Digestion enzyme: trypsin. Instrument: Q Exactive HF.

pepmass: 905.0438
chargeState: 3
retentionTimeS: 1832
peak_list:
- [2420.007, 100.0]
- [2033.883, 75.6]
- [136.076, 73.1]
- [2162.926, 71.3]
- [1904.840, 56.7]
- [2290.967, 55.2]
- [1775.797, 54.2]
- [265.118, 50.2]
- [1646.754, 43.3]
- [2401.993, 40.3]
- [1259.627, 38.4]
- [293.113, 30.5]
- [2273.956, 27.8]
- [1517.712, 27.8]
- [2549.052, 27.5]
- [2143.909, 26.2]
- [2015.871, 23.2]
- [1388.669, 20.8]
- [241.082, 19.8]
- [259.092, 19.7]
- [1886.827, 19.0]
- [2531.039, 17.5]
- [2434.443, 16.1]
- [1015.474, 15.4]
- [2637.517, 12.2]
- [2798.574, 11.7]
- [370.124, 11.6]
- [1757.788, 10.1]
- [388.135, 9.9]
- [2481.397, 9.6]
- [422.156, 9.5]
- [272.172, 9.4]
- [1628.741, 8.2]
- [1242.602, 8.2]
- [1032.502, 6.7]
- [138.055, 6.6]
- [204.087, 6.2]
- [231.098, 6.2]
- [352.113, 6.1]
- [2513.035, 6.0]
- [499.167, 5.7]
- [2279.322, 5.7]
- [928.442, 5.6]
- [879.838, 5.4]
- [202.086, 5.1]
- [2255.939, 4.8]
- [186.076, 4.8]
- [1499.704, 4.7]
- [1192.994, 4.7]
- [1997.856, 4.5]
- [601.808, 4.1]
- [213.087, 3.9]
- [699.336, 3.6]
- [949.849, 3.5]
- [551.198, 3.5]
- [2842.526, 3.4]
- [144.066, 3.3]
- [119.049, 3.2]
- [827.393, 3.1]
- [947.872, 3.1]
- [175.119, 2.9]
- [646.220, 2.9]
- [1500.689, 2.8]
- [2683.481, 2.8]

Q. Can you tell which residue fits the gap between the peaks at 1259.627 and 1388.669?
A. The distance between the peaks is 129.042, which fits the residue mass of glutamate (E), 129.043.

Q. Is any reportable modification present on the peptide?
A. Yes. Reportable: carbamidomethylation on C19.

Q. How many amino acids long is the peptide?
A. A total of 22 residues.

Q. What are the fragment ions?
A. Y immonium = 136.076; y1 = 175.119; EE-CO internal = 231.098; EE-H2O internal = 241.082; EE internal = 259.092; a2 = 265.118; y2 = 272.172; b2 = 293.113; EEE-H2O internal = 370.124; EEE internal = 388.135; b3 = 422.156; b4 = 551.198; y10++ = 601.808; y5-NH3 = 699.336; y6-NH3 = 827.393; y7-NH3 = 928.442; y8-NH3 = 1015.474; y8 = 1032.502; y11-NH3 = 1242.602; y11 = 1259.627; y12 = 1388.669; y13-H2O = 1499.704; y13-NH3 = 1500.689; y13 = 1517.712; y14-H2O = 1628.741; y14 = 1646.754; y15-H2O = 1757.788; y15 = 1775.797; y16-H2O = 1886.827; y16 = 1904.840; y17-H2O = 2015.871; y17 = 2033.883; y18 = 2162.926; y19-H2O = 2273.956

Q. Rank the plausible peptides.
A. YEEEEEEEEEEGGISTQQC[Carbamidomethyl]RPR
How sure: 99%
Not ruled out: -